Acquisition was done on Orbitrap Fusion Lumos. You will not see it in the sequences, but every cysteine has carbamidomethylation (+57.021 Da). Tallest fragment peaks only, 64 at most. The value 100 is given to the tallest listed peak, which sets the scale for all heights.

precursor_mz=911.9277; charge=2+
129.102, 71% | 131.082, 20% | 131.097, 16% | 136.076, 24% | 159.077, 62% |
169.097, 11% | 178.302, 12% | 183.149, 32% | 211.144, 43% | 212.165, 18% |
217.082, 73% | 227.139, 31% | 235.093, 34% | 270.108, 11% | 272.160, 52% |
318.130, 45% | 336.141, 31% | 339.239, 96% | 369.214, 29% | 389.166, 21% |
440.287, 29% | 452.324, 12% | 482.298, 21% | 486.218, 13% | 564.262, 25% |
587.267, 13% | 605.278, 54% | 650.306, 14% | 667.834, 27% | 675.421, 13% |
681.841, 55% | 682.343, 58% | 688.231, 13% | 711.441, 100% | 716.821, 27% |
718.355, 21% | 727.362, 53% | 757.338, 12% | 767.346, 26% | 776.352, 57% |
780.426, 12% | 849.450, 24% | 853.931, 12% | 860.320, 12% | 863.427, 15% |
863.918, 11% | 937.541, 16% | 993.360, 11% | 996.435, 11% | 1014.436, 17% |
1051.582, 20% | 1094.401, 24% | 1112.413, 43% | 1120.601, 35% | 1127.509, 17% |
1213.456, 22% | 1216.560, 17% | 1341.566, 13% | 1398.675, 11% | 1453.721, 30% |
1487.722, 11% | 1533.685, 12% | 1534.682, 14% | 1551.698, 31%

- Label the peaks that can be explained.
  711.441	b7
339.239	PLK internal
217.082	y2-H2O
159.077	b2
776.352	y14^2+
605.278	y6
727.362	y14-H3PO4^2+
272.160	b3
318.130	y3-H2O
1112.413	y10
211.144	LP internal
1120.601	b11-H3PO4
235.093	y2
183.149	LP-CO internal
336.141	y3
1551.698	y14
1453.721	y14-H3PO4
369.214	b4
440.287	PLKT internal
767.346	y14-H2O^2+
1094.401	y10-H2O
1213.456	y11
389.166	y4-H2O
482.298	b5
131.082	a2
1051.582	b10
1014.436	y10-H3PO4
937.541	b9
1534.682	y14-NH3
486.218	PTATD internal
587.267	y6-H2O
1341.566	y12
452.324	LPLK internal
1533.685	y14-H2O
1487.722	b14
1398.675	b13-H2O

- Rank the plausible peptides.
  SALPLKTPENS(+79.97)PTATDT - 0.99

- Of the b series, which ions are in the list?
  b2, b3, b4, b5, b7, b9, b10 and b14.